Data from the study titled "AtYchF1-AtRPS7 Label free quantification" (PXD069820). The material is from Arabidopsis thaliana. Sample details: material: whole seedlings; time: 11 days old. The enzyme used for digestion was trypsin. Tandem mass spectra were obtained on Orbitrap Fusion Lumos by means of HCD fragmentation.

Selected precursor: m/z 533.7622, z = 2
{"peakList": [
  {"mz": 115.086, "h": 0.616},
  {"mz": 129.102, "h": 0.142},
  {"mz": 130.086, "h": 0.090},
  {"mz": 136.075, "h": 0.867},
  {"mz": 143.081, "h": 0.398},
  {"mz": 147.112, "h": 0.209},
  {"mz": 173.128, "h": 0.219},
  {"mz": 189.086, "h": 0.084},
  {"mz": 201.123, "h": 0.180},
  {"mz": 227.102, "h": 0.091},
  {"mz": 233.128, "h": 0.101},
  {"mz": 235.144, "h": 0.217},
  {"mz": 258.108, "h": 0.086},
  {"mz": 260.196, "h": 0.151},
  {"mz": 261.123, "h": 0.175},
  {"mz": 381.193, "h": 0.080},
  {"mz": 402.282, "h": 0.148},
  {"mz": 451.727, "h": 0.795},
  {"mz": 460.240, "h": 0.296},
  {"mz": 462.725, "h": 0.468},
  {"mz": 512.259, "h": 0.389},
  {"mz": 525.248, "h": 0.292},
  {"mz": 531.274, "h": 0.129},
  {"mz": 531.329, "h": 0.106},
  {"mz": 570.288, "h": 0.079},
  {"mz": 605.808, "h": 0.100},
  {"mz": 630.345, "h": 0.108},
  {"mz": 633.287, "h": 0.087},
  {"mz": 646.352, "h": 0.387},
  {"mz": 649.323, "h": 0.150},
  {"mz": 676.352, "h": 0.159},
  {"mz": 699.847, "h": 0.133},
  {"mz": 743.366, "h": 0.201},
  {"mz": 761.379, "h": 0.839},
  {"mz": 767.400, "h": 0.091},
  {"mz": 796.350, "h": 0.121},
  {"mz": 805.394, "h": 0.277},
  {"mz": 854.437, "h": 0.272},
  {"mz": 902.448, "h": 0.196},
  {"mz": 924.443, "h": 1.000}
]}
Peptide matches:
- (carb)-VYDDEVRK - 85%
- none of these - 15%
Modifications: carbamylation on the N-terminus
Elemental formula: C45H71N13O17
Monoisotopic mass: 1065.5091 Da
Matched intensity: 55%
Bonds covered: 6 of 7
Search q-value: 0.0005
Observed mass: 1065.510 Da
Stretches of unproven order: V6-R7
Annotation: 115.09 = a1, 129.10 = y1-H2O, 130.09 = y1-NH3, 136.08 = imm. Y, 143.08 = b1, 147.11 = y1, 381.19 = y6 2+, 402.28 = y3, 462.73 = y7 2+, 525.25 = prec-NH3 2+, 531.33 = y4, 646.35 = y5, 743.37 = y6-H2O, 761.38 = y6, 924.44 = y7